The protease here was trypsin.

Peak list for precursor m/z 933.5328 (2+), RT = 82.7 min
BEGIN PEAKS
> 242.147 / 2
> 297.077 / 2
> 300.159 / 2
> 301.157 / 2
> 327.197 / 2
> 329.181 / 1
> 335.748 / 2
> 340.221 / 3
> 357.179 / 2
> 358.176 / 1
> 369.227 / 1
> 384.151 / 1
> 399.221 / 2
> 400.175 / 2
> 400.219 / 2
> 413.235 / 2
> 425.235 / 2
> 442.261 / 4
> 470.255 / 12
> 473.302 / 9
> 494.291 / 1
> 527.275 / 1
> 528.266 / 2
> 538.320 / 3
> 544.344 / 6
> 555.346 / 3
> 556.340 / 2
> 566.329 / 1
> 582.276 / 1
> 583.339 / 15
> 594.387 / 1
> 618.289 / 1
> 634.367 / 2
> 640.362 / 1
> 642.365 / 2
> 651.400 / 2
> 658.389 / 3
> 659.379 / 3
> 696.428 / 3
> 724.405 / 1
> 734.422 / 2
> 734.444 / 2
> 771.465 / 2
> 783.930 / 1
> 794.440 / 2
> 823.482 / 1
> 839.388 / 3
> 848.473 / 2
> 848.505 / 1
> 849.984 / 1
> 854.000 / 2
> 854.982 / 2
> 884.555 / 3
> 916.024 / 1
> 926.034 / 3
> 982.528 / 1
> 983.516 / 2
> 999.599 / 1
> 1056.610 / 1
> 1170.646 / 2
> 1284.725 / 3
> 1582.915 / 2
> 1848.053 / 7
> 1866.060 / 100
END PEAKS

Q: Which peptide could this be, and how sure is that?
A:
1) GIIDAILNGDILNAPTKK (confidence 0.99)

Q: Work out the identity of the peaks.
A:
* 399.221 = b4
* 413.235 = int IIDA
* 442.261 = a5
* 470.255 = b5
* 473.302 = y4
* 544.344 = y5
* 555.346 = a6
* 583.339 = b6
* 642.365 = y12²⁺
* 658.389 = y6
* 696.428 = b7
* 734.422 = y14²⁺
* 771.465 = y7
* 848.473 = y16²⁺
* 884.555 = y8
* 982.528 = b10
* 999.599 = y9
* 1056.610 = y10
* 1170.646 = y11
* 1866.060 = p

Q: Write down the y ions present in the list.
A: y4, y5, y6, y7, y8, y9, y10, y11, y12, y14 and y16.